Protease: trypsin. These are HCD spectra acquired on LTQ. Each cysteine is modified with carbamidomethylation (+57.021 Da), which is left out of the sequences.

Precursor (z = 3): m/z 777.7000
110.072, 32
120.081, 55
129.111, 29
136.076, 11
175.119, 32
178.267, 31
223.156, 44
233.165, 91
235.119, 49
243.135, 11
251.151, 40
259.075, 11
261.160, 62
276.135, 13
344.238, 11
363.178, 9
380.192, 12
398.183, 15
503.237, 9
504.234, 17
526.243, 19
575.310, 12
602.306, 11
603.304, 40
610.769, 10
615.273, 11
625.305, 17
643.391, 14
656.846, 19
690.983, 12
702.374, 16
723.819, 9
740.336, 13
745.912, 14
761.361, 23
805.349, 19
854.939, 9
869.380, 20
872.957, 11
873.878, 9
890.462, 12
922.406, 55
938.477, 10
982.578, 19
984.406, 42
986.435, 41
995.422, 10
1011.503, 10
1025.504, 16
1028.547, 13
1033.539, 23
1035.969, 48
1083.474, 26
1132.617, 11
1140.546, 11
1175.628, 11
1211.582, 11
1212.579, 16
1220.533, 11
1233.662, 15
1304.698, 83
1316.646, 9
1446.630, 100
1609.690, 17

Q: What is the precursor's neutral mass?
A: 2330.078 Da [(m/z − 1.00728) × 3].

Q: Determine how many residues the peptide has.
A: Residues: 19.

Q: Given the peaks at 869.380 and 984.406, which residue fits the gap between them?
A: The observed gap, 115.026, agrees with the residue mass of aspartate (D), 115.027.

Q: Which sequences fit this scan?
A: {"FLVGAPHYPEHVDESYWER": "confident, 99%"}

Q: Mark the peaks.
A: 175.119: y1, 740.336: y5, 869.380: y6, 984.406: y7, 1083.474: y8, 1220.533: y9, 610.769: y9++, 1446.630: y11, 723.819: y11++, 1609.690: y12, 805.349: y12++, 873.878: y13++, 922.406: y14++, 986.435: y16++, 1035.969: y17++, 690.983: y17+++, 261.160: b2, 233.165: a2, 235.119: int PH, 363.178: int GAPH, 398.183: int PHY, 110.072: imm(H), 120.081: imm(F), 136.076: imm(Y)